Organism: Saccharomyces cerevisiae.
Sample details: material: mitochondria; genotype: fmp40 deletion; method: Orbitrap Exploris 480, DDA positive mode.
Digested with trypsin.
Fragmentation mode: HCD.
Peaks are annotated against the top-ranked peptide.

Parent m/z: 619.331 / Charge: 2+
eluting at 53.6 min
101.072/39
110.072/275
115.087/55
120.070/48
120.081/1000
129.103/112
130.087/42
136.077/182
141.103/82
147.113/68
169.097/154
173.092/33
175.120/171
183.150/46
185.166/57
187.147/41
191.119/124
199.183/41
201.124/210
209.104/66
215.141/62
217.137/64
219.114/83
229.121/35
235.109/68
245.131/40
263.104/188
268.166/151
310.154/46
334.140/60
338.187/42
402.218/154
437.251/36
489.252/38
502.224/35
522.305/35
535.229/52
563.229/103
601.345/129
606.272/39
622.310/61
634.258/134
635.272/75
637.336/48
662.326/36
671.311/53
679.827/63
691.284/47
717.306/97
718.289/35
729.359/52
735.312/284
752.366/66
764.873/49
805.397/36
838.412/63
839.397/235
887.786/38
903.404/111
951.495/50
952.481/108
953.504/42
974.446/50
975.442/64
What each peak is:
175.120 → y1 +R
522.305 → y4 +FSI
637.336 → y5 +D
752.366 → y6 +N[+0.9840]
839.397 → y7 +S
952.481 → y8 +L
173.092 → b2 +AT
268.166 → b3-H2O
120.081 → imm F
Hits:
- ATILSN[+0.9840]DFSIR	high, 99%
Mods: deamidation on N6 | Theoretical neutral mass: 1236.6350 Da | Matched intensity: 30% | Cleavages seen: 7 of 10 | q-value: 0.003 | Stretches of unproven order: A1-T2, F8-I10